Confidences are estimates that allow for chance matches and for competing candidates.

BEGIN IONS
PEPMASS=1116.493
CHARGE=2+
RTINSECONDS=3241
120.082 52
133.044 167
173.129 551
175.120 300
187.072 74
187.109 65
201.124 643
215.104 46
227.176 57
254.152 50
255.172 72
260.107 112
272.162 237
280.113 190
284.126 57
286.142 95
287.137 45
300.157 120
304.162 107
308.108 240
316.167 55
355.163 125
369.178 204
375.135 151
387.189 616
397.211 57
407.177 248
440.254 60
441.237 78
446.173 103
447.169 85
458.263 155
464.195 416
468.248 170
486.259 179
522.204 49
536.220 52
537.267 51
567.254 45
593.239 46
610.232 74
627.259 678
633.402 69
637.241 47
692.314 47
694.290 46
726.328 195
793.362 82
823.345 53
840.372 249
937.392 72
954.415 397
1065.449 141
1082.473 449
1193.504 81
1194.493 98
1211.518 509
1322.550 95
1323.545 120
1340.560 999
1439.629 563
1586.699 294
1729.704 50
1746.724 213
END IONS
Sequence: SLADVC[Carbamidomethyl]FVEEQNNVYC[Carbamidomethyl]ER
P(correct): 0.99
Runners-up: nothing close
Mods: carbamidomethylation on C6 and carbamidomethylation on C16
Monoisotopic mass: 2230.9623 Da
Matched intensity: 92%
Cleavages seen: 16 of 17
Order taken from the database: S1-L2
Marked peaks:
- 175.120: y1
- 304.162: y2
- 464.195: y3
- 627.259: y4
- 726.328: y5
- 840.372: y6
- 954.415: y7
- 1082.473: y8
- 1211.518: y9
- 1340.560: y10
- 1439.629: y11
- 1586.699: y12
- 1746.724: y13
- 201.124: b2
- 272.162: b3
- 387.189: b4
- 486.259: b5
- 793.362: b7
- 287.137: y2-NH3
- 447.169: y3-NH3
- 610.232: y4-NH3
- 823.345: y6-NH3
- 937.392: y7-NH3
- 1065.449: y8-NH3
- 1193.504: y9-H2O
- 1194.493: y9-NH3
- 1322.550: y10-H2O
- 1323.545: y10-NH3
- 1729.704: y13-NH3
- 254.152: b3-H2O
- 369.178: b4-H2O
- 468.248: b5-H2O
- 173.129: a2
- 458.263: a5
- 187.072: int AD
- 187.109: int DV-CO
- 215.104: int DV
- 260.107: int VC[Carbamidomethyl]
- 280.113: int C[Carbamidomethyl]F-CO
- 286.142: int ADV
- 300.157: int LAD
- 308.108: int C[Carbamidomethyl]F
- 375.135: int DVC[Carbamidomethyl]
- 407.177: int VC[Carbamidomethyl]F
- 446.173: int ADVC[Carbamidomethyl]
- 522.204: int DVC[Carbamidomethyl]F
- 536.220: int C[Carbamidomethyl]FVE
- 120.082: Imm-F
- 133.044: Imm-C(cam)

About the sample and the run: The biological source of the sample is Homo sapiens. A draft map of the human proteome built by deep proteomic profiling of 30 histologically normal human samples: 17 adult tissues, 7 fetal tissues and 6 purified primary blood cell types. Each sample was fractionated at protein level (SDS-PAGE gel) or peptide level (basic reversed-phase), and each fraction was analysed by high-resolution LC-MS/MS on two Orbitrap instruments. The sample: clinical group: histologically normal; time: adult; material: heart; extract: basic reversed-phase peptide fractionation; method: basic reversed-phase fractionation, LTQ Orbitrap Velos; fraction: 19. MS2 fragmentation method: HCD.